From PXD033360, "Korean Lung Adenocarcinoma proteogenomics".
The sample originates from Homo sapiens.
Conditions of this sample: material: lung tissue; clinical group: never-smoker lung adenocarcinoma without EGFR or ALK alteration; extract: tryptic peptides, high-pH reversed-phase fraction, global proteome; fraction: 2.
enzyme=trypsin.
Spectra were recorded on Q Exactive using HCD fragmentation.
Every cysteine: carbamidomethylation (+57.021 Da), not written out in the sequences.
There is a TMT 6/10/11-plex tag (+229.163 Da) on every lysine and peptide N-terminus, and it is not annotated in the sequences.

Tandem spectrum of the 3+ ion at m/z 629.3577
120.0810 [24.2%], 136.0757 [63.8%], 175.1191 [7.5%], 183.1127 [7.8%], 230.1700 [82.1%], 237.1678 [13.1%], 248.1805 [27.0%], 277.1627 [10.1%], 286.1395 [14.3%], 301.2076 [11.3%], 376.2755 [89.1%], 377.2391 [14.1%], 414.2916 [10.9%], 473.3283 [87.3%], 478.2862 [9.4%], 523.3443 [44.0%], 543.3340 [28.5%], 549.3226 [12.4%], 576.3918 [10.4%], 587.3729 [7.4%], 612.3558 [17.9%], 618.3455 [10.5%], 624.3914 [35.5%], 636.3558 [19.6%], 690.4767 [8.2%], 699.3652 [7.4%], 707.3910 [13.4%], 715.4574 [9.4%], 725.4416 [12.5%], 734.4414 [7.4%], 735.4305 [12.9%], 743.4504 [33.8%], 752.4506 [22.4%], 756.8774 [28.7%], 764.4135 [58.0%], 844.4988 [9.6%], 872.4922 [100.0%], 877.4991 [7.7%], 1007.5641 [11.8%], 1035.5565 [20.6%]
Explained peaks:
m/z 376.2755: y1 +K
m/z 523.3443: y2 +F
m/z 624.3914: y3 +T
m/z 752.4506: y4 +Q
m/z 301.2076: b1 +A
m/z 414.2916: b2 +L
m/z 543.3340: b3 +E
m/z 743.4504: b5 +SI
m/z 872.4922: b6 +E
m/z 1035.5565: b7 +Y
m/z 734.4414: y4-H2O
m/z 735.4305: y4-NH3
m/z 612.3558: b4-H2O
m/z 725.4416: b5-H2O
m/z 715.4574: a5
m/z 844.4988: a6
m/z 1007.5641: a7
m/z 120.0810: imm F
m/z 136.0757: imm Y
m/z 230.1700: whole tag
Peptide call: ALESIEYVQTFK - very strong, 99%
Elemental formula: C82[13C]8H142N16[15N]2O25; Matched intensity: 63%; Bond coverage: 10 of 11; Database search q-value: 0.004; Stretches of unproven order: S4-I5